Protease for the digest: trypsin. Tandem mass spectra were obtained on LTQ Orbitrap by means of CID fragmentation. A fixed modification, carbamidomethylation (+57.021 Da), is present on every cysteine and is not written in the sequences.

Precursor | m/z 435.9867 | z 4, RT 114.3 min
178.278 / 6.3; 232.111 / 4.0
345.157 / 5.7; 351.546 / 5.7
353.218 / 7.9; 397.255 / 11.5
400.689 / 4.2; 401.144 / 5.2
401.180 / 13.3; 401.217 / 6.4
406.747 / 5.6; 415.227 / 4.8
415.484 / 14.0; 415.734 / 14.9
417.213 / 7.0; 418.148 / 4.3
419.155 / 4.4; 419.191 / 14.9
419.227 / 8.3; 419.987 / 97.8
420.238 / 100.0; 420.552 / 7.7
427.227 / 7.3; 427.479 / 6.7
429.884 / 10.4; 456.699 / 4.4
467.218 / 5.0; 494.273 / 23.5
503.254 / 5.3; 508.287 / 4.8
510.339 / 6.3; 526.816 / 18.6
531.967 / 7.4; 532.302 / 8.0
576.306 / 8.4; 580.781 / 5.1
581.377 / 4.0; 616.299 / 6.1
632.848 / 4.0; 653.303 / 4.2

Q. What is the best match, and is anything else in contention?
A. M[Oxidation]LFHGSPFINAIIHK
ID confidence: confident, 99%

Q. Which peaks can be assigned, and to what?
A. 345.16 b6^2 | 351.55 y9^3 | 397.26 y3 | 419.99 p-CH4SO^4 | 420.24 p-CH4SO^4 isotope | 467.22 b8^2 | 494.27 y13^3 | 510.34 y4 | 526.82 y9^2 | 531.97 y14^3 | 532.30 y14^3 isotope | 580.78 b10^2 | 581.38 y5 | 616.30 b11^2

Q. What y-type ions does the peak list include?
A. y3, y4, y5, y9, y13 and y14.

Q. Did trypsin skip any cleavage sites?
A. No.

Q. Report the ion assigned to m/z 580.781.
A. The annotation at m/z 580.781 is b10^2, which stands for the first 10 residues (MLFHGSPFIN), charge 2+.